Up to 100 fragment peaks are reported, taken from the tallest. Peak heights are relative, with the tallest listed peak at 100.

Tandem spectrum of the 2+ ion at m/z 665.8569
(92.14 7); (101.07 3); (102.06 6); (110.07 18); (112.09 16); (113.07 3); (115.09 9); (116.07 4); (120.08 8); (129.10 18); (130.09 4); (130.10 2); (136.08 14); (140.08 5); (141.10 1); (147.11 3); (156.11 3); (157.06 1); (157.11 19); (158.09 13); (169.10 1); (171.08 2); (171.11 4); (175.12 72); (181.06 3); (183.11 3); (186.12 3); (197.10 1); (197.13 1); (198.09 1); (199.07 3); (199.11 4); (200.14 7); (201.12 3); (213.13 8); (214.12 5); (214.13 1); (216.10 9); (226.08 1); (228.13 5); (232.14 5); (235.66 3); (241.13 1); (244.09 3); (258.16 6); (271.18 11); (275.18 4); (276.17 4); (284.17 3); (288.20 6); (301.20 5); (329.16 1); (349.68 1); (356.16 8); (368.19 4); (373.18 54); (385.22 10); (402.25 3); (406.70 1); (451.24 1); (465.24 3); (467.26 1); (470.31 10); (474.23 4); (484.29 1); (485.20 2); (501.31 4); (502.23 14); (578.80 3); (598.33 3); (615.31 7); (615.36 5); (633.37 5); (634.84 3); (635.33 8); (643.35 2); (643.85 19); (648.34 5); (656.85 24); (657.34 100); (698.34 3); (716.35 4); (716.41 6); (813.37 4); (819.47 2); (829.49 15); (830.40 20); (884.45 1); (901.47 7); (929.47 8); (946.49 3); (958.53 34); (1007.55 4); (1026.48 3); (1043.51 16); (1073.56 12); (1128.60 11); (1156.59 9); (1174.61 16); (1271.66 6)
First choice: RTDELTNVNLR (99%)
Mods: none | Molecular formula: C54H95N19O20 | Monoisotopic mass: 1329.7001 Da | Error: -0.6 ppm
Interpreted peaks: {"imm(E)": 102.06, "imm(R-NH3)": 112.09, "y1-H2O": 157.11, "y1-NH3": 158.09, "y1": 175.12, "NV-CO internal": 186.12, "TN-H2O internal": 198.09, "NL-CO internal": 200.14, "NV internal": 214.12, "TN internal": 216.10, "NL internal": 228.13, "b2-NH3": 241.13, "b2": 258.16, "y2-NH3": 271.18, "y2": 288.20, "b6-H2O++": 349.68, "b3-NH3": 356.16, "b3": 373.18, "y3-NH3": 385.22, "y3": 402.25, "b7-H2O++": 406.70, "b8++": 465.24, "a4": 474.23, "y4-NH3": 484.29, "b4-NH3": 485.20, "y4": 501.31, "b4": 502.23, "b10++": 578.80, "y5-NH3": 598.33, "b5": 615.31, "y5": 615.36, "precursor-H2O++": 656.85, "precursor-NH3++": 657.34, "b6-H2O": 698.34, "b6": 716.35, "y6": 716.41, "b7-NH3": 813.37, "y7": 829.49, "b7": 830.40, "a8": 901.47, "b8": 929.47, "y8": 958.53, "b9-NH3": 1026.48, "b9": 1043.51, "y9": 1073.56, "a10": 1128.60, "b10": 1156.59, "y10": 1174.61}

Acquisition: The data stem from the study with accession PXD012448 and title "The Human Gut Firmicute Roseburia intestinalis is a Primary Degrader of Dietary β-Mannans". Source species: Roseburia intestinalis L1-82. Recorded for this sample: strain: L1-82; genome: PRJNA30005; medium: YCFA with 0.5% glucose; time: mid-exponential phase. Digestion was done with trypsin. Tandem mass spectra were obtained on Q Exactive by means of HCD fragmentation.